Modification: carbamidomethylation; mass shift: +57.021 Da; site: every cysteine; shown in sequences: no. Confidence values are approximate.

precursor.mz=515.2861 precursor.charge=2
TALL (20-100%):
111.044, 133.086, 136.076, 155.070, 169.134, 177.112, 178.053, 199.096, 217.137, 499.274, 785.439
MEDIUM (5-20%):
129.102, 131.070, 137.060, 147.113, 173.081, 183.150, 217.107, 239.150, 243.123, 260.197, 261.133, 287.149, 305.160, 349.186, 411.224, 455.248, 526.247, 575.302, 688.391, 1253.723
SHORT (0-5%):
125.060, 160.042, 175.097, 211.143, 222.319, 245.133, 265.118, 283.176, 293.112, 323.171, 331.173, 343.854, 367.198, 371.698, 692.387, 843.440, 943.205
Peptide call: IMPLAEDIK
Chance of being right: 98%
Modifications: none
Molecular formula: C46H80N10O14S
Calculated mass: 1028.5576 Da
Mass error: +0.0 ppm
Matched intensity: 29%
Protein: BTB/POZ domain-containing protein KCTD20 (KCTD20, Q7Z5Y7)
Position in protein: 71-79
Organism: Homo sapiens
Cleavage: one end was not made by the enzyme
Order taken from the database: I1-M2, A5-D7
Labelled peaks: y1-H2O at 129.102 | y1 at 147.113 | a2 at 217.137 | b2 at 245.133 | y2 at 260.197 | int(PLAE) at 411.224 | y5 at 575.302 | y6 at 688.391 | y7 at 785.439

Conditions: Taxon: Homo sapiens. The sample: strain: HEK293T; material: cell lysate immunoprecipitate; genotype: overexpression of tagged ZMYND8, ubiquitin and SPOP. Protein digestion was performed with trypsin. For these measurements the instrument was LTQ Orbitrap Elite. The peak lists were processed by MaxQuant, which moves fragments of known charge to their 1+ m/z.